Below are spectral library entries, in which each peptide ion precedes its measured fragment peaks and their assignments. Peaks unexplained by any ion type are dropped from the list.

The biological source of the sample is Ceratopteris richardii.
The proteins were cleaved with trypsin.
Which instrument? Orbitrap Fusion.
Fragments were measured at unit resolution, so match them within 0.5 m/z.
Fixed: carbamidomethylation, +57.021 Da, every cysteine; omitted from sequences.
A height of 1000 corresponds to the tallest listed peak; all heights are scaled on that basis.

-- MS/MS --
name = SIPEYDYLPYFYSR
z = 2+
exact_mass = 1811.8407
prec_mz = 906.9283
#  m/z  RA  annotation
1  807.0  1000  y12++
2  832.4  133  y6
3  833.5  55  y6 M+1
4  850.3  24  b7-H2O
5  851.2  14  b7-H2O M+1
6  945.5  48  y7
7  946.4  30  y7 M+1
8  963.3  42  b8-H2O
9  981.4  39  b8
10  982.4  12  b8 M+1
Certainty: firm